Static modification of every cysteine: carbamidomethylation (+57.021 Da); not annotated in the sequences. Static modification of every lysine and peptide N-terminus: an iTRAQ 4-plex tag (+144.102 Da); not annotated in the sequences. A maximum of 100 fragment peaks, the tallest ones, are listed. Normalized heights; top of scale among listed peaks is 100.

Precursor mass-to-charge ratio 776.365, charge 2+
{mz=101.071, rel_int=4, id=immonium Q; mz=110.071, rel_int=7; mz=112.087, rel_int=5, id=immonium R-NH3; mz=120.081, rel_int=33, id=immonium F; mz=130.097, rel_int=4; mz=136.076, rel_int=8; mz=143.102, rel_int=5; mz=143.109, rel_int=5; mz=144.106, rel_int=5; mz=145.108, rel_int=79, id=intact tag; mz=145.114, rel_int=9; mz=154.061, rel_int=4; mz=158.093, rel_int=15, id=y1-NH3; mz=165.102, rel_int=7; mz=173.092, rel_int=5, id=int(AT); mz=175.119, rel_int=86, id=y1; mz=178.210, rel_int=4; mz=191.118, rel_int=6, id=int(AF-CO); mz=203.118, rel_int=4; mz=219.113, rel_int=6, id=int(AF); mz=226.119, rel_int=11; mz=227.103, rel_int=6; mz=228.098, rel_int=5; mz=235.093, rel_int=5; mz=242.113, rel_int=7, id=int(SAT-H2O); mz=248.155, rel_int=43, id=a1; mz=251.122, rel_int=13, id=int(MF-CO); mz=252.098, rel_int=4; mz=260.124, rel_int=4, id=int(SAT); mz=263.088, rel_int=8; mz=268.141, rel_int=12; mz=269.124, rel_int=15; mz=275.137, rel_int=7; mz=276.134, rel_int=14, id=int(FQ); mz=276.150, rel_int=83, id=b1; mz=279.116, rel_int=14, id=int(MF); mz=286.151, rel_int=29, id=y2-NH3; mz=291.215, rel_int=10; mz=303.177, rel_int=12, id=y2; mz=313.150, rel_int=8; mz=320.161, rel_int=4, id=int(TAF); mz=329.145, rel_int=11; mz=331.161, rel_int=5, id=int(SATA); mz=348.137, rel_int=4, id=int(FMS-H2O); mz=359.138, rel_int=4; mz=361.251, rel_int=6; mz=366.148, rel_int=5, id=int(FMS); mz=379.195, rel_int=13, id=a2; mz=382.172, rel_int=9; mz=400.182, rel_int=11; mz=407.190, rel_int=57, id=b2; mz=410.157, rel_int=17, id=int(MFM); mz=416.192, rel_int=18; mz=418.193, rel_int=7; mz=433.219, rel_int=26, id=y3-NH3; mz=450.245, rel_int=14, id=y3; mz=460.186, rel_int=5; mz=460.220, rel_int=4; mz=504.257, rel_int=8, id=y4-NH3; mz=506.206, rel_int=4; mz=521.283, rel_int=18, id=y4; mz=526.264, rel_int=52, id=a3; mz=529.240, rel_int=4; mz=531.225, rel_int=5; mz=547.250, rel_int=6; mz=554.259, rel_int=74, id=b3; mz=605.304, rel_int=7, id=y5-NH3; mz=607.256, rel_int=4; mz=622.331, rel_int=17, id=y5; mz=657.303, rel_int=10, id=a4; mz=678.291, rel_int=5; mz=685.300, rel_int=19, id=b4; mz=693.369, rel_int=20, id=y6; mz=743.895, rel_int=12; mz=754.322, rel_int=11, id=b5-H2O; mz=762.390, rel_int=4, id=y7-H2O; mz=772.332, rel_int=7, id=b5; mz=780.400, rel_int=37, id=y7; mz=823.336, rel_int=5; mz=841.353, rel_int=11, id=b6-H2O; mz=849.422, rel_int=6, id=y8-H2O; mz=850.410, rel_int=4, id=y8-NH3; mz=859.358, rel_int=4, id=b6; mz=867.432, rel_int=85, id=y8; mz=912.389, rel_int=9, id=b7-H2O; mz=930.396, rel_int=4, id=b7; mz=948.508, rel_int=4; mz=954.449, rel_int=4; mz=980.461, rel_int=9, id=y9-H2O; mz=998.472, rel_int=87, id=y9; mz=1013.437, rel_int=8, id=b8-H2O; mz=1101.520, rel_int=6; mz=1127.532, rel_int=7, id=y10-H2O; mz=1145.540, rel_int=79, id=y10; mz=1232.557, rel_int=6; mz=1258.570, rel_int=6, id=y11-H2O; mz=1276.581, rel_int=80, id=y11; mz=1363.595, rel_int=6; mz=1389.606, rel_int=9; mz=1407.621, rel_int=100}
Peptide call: MMFMSSATAFQR, 99%
Chemical formula: C64[13C]3H106N17[15N]O18S3 | Intensity explained: 76% | Backbone bonds with an ion: 11 of 11 | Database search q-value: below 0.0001 | Protein: Microsomal glutathione S-transferase 1 (Mgst1, Q91VS7) | Position in protein: 27-38 | Protein's organism: Mus musculus | Observed mass: 1550.715 Da | Stretches of unproven order: none

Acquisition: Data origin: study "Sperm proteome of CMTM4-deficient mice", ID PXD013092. Sampled organism(s): Mus musculus. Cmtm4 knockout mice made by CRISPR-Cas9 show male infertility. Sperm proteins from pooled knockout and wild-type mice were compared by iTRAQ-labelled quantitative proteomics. The sample: material: sperm; itraq mix: Cmtm4 knockout and wild type. Proteins were cut into peptides with trypsin. Which instrument? Q Exactive.